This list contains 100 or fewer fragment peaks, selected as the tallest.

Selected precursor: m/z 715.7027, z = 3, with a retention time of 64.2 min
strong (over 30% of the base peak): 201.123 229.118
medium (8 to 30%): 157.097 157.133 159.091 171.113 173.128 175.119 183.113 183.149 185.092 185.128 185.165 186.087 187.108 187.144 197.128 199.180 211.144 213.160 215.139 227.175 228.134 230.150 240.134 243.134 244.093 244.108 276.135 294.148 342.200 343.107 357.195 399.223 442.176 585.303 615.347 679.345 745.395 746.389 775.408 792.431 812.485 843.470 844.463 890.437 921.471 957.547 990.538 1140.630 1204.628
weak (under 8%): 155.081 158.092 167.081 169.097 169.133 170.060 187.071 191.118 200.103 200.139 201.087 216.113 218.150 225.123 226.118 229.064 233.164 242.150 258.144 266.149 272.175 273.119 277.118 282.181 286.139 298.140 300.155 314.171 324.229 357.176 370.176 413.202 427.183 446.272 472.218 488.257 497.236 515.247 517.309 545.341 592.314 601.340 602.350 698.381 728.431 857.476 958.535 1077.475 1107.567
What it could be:
  DIIGWIDQPSVELSNALM[Oxidation]K (almost certain)
Monoisotopic mass: 2144.0824 Da
Precursor mass error: +1.8 ppm
Cleavages seen: 12 of 18
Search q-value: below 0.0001
Source protein: Aldehyde-alcohol dehydrogenase (adhE, B6ENP6)
Protein positions: 165-183
Taxon: Aliivibrio salmonicida
Neutral mass: 2144.086 Da
Marked peaks:
ion	m/z
imm. W	159.091
a2	201.123
b2	229.118
y2-CH4SO	230.150
internal SNA	273.119
y2-NH3	277.118
y2	294.148
b3	342.200
internal IDQ	357.176
b4	399.223
internal PSVE	413.202
internal GWID	472.218
b5	585.303
y5	592.314
y6-CH4SO	615.347
y6	679.345
b6	698.381
y7-CH4SO	728.431
y7-NH3	775.408
y7	792.431
y8-CH4SO	857.476
y8	921.471
y10	1107.567
y11-CH4SO	1140.630
y11	1204.628

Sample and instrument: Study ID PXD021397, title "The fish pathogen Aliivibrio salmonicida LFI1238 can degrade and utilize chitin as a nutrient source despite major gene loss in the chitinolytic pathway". Sample: Aliivibrio salmonicida LFI1238. Recorded for this sample: strain: LFI1238; medium: minimal medium with 1% beta-chitin as sole carbon source; time: mid-exponential phase. The peptides result from digestion with trypsin. Spectra were acquired by HCD fragmentation; the instrument was Q Exactive.